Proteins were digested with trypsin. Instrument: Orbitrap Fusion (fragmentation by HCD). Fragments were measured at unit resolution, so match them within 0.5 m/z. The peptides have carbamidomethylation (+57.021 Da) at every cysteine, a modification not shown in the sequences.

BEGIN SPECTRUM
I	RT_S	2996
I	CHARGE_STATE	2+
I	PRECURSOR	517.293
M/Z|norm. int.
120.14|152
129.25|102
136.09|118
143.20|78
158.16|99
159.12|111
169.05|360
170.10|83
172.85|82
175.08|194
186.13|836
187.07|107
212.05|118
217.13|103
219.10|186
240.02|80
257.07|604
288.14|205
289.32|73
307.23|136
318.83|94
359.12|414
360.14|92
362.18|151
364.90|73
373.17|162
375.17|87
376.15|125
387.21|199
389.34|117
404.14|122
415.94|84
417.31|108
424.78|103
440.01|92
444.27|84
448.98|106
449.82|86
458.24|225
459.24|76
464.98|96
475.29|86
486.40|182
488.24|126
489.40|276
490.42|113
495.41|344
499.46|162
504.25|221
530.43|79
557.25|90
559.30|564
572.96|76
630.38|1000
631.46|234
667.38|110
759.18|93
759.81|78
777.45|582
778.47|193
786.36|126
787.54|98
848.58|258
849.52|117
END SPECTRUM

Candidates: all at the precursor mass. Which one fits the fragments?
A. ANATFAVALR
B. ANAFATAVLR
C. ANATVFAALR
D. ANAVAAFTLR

Option B.

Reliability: confident
Assignments:
  630.38 y6
  186.13 b2
  257.07 b3
  777.45 y7
  559.30 y5
  169.05 b2-NH3
  848.58 y8
  631.46 y6 13C
  458.24 y4
  288.14 y2
  387.21 y3
  175.08 y1
  778.47 y7 13C
  120.14 imm F
  376.15 a4
  404.14 b4
  849.52 y8 13C
  389.34 y7++
  424.78 y8++
  475.29 b5
  240.02 b3-NH3
  459.24 y4 13C